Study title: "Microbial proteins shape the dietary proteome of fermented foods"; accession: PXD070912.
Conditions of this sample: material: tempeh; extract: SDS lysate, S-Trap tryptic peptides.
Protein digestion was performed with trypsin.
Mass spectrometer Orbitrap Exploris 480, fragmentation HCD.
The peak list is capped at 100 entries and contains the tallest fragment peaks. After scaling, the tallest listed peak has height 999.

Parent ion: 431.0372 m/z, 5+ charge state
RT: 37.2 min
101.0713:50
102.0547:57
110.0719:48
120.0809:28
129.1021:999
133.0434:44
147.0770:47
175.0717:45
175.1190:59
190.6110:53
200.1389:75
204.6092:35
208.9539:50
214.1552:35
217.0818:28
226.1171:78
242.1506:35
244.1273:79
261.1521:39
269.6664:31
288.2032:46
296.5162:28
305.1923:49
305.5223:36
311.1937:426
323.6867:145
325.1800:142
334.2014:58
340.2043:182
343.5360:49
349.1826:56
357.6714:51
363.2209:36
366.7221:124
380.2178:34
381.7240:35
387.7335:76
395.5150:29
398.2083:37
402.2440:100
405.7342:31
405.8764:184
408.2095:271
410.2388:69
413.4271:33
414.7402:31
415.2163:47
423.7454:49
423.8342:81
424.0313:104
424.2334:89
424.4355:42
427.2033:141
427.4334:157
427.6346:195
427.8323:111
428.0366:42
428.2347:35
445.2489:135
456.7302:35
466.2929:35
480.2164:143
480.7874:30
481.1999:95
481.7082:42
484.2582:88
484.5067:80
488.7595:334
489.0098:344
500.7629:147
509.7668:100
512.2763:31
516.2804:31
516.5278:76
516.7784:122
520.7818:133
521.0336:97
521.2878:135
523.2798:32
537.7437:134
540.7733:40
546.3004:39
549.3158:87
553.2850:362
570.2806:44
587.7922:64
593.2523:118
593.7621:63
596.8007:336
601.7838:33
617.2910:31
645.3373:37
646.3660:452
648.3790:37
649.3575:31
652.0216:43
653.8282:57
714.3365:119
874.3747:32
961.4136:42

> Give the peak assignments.
175.1190 is y1, 288.2032 is y2, 402.2440 is y3, 549.3158 is y4, 646.3660 is y5, 323.6867 is y5 2+, 387.7335 is y6 2+, 445.2489 is y7 2+, 509.7668 is y8 2+, 553.2850 is y9 2+, 596.8007 is y10 2+, 398.2083 is y10 3+, 512.2763 is y13 3+, 200.1389 is b2, 423.7454 is b8 2+, 500.7629 is y8-H2O 2+, 587.7922 is y10-H2O 2+, 414.7402 is b8-H2O 2+, 427.4334 is precursor-H2O 5+, 427.6346 is precursor-NH3 5+, 102.0547 is Imm-E, 120.0809 is Imm-F, 427.8323 is precursor-NH3 5+ isotope, 428.0366 is precursor-NH3 5+ 2nd isotope, 428.2347 is precursor-NH3 5+ 3rd isotope

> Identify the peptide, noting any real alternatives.
AKSSSRKTISSEDKPFNLR [secure, 99%]